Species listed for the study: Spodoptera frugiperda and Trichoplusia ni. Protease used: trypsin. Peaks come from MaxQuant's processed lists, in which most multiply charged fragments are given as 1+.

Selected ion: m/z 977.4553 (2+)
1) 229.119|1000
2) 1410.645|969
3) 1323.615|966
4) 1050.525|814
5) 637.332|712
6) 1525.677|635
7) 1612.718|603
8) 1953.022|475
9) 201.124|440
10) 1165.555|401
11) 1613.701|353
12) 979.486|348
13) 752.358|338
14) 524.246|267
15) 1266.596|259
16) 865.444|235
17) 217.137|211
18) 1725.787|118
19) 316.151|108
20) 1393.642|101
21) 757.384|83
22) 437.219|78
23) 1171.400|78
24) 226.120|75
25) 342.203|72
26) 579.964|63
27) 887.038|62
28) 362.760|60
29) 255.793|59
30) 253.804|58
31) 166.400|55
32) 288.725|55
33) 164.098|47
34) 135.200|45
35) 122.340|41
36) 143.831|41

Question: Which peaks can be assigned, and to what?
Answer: 437.219 is y3, 524.246 is y4, 637.332 is y5, 752.358 is y6, 865.444 is y7, 979.486 is y8, 1050.525 is y9, 1165.555 is y10, 1266.596 is y11, 1323.615 is y12, 1410.645 is y13, 1525.677 is y14, 1612.718 is y15, 1725.787 is y16, 229.119 is b2, 342.203 is b3, 201.124 is a2, 316.151 is internal LSD

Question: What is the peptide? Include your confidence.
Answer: VELSDSGTDANLDLSRFD
P(correct): 99%

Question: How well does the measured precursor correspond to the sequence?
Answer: Error -0.1 ppm vs. calculated m/z 977.4554.

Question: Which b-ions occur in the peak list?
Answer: b2 and b3.

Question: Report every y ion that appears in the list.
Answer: y3, y4, y5, y6, y7, y8, y9, y10, y11, y12, y13, y14, y15 and y16.